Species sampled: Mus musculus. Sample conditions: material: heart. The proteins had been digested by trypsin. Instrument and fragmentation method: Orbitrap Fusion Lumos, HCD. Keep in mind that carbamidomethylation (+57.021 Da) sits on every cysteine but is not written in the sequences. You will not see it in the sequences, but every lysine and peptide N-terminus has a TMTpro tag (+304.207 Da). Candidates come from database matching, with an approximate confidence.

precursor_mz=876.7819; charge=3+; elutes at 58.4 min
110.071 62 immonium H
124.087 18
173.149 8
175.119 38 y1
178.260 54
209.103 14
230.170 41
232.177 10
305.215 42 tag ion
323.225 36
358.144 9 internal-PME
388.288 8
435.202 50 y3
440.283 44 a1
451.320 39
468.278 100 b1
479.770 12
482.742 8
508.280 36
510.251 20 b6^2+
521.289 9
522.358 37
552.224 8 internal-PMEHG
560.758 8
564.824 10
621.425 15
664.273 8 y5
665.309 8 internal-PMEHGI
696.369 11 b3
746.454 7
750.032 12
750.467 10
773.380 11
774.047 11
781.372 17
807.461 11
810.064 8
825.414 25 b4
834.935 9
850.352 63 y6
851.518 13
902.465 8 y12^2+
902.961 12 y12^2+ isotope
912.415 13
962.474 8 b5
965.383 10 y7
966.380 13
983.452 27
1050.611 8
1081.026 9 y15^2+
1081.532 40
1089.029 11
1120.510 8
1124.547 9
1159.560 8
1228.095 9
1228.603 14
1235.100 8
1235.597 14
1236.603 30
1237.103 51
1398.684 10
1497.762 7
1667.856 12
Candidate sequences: {"YPMEHGIVKDWNDMER": "99%"}
Modifications: only the fixed ones
Formula: C104[13C]14H180N26[15N]4O33S2
Error: +4.5 ppm
Share of listed intensity explained: 41%
Bonds covered: 10 of 15
Source protein: Alpha-centractin (Actr1a, P61164)
Position in protein: 73-88
Stretches of unproven order: P2-M3, I7-K9, N12-D13, M14-E15